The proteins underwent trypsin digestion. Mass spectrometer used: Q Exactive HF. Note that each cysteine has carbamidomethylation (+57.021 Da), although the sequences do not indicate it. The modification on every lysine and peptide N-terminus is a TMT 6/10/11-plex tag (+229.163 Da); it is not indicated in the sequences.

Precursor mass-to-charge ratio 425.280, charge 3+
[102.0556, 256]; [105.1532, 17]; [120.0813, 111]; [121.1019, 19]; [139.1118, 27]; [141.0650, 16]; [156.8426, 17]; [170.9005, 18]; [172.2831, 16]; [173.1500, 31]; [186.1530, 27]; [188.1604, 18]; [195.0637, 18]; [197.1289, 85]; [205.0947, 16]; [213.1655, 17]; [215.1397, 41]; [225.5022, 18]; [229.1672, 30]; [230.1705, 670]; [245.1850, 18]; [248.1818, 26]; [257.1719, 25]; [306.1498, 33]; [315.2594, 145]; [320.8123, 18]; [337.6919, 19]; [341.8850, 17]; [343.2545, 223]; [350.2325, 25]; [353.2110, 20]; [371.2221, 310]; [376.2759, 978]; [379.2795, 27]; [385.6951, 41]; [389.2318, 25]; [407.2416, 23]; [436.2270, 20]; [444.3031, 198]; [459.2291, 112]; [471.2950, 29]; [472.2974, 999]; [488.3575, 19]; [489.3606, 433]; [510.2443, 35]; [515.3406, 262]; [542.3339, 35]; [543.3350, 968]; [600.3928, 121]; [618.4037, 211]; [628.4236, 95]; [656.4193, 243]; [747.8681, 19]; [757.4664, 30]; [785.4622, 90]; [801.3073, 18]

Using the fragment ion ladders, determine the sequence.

With m/z 425.280 and charge 3+, the precursor has a neutral mass of 1272.818 Da.

y series from the C-terminal end, starting value H2O + H+ (19.018):
y1 376.2759: +357.2581 = K(+229.16)
y2 489.3606: +113.0847 = L/I
y3 618.4037: +129.0431 = E
How far from the last y ion to MH+? 655.42 = residues not identified by this step

b ladder, starting at 1.007 for a proton, read from the N-terminus:
b1 343.2545: +342.2472 = L/I with the terminal +229.16
b2 472.2974: +129.0429 = E
b3 543.3350: +71.0376 = A
b4 656.4193: +113.0843 = L/I
b5 785.4622: +129.0429 = E
Remainder from the last b ion to MH+ minus water: 470.35 = possibly K(+229.16) + L/I

The peptide comes out as LEALELK, calculated mass 1272.806 Da. Caveat: nothing in these steps tells L from I.

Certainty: fairly high, 90%
Assigned peaks: 472.2974 = b2; 376.2759 = y1; 543.3350 = b3; 230.1705 = intact tag; 489.3606 = y2; 515.3406 = a3; 102.0556 = E immonium; 656.4193 = b4; 343.2545 = b1; 618.4037 = y3; 444.3031 = a2; 315.2594 = a1; 600.3928 = y3-18; 628.4236 = a4; 785.4622 = b5; 757.4664 = a5; 245.1850 = y2^2